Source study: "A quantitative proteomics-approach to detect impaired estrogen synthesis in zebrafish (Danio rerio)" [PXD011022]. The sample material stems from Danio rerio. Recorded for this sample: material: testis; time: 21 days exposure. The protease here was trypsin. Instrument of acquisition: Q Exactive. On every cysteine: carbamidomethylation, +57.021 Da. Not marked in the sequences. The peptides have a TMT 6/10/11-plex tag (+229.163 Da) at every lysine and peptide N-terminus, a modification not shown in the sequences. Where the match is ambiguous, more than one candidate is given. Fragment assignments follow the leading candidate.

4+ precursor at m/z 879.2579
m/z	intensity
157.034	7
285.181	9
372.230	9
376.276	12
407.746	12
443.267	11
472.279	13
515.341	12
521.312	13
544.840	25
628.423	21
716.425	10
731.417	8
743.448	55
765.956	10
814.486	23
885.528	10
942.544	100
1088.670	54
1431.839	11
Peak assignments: 376.276 y1 +K, 1088.670 y5, 544.840 y5++, 1431.839 y8 +TEI, 716.425 y8++, 765.956 y9++ +V, 515.341 b3 +TAL, 628.423 b4 +L, 743.448 b5 +D, 814.486 b6 +A, 885.528 b7 +A, 942.544 b8 +G
Rank 1: TALLDAAGVASLLSTAEAVVTEIPKEEK
Posterior probability: 0.90
Close rivals: none in contention
Modified residues: only the fixed ones; Formula: C148[13C]12H272N33[15N]3O50; Monoisotopic mass: 3513.0162 Da; Explained intensity: 81%; Backbone bonds with an ion: 10 of 27; Species: Danio rerio; Observed mass: 3513.002 Da